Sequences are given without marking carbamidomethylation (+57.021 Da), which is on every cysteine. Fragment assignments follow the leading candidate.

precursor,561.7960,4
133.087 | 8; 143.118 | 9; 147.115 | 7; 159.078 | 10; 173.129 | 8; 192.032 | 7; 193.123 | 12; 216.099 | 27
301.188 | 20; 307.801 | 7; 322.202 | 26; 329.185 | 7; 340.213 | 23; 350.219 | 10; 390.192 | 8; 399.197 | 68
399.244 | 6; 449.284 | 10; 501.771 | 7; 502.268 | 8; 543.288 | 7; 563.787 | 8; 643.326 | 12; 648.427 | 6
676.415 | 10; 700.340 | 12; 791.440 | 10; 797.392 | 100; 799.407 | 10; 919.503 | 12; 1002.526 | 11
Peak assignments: 643.326 y5, 700.340 y6, 797.392 y7, 399.197 y7^2+, 350.219 b3, 449.284 b4, 676.415 b6, 791.440 b7, 919.503 b8, 390.192 y7-18^2+, 1002.526 b9-18, 501.771 b9-18^2+, 502.268 b9-17^2+, 159.078 internal TG, 216.099 internal TGG, 329.185 internal QTV
Top candidate: VLHVNIDQTVTGGIPGTTEHR [90%]
Molecular formula: C96H158N30O32
Calculated mass: 2243.1658 Da
Precursor mass error: -4.9 ppm
Share of listed intensity explained: 67%
Cleavages seen: 8 of 20
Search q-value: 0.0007
Protein match: DNA, SC009 (AO090009000315, Q2UUH2)
Species: Aspergillus oryzae
Neutral mass: 2243.155 Da
Order not shown by the fragments: V1-H3, N5-I6, T9-I14, T17-R21

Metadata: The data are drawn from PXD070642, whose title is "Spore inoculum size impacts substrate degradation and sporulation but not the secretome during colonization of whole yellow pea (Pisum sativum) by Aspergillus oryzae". The study's record names Lathyrus oleraceus and Aspergillus oryzae RIB40. Aqueous extracts of colonized peas; SDC lysis, TCEP/CAA reduction-alkylation, Lys-C/trypsin digestion, C18 cleanup; nanoLC C18 85 min gradient, Orbitrap Exploris 480 DDA HCD, technical triplicates. Experimental condition: material: aqueous extract of colonized pea; time: 7 days; medium: whole yellow pea (solid-state fermentation). The enzyme used for digestion was trypsin. Spectra from Orbitrap Exploris 480.